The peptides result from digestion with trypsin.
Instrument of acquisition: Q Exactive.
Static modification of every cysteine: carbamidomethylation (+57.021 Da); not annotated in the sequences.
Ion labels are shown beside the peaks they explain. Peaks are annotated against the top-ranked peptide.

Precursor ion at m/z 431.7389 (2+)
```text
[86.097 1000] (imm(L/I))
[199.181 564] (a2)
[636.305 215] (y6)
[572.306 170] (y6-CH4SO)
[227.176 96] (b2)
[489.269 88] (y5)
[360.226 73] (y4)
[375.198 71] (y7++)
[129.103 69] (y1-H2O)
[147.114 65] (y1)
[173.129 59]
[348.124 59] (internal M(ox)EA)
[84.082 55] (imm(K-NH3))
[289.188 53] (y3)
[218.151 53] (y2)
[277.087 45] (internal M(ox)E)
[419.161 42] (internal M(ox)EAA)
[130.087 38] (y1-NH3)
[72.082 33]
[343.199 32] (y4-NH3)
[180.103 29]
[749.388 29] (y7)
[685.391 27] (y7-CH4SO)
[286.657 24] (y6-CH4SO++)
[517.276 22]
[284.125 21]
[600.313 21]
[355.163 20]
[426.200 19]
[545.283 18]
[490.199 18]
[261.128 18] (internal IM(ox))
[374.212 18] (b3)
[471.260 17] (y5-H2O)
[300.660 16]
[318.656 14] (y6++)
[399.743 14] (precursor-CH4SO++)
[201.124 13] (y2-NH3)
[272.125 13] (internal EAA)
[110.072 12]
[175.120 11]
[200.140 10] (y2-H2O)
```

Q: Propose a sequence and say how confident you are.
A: LIM(ox)EAAAK
Confidence: 0.99
Alternatives: none in contention

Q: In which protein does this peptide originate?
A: Aldehyde dehydrogenase family 3 member A2 (aldh3a2b, A0A8C4D9H3), residues 127 to 134.

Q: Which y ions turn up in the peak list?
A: y1, y2, y3, y4, y5, y6 and y7.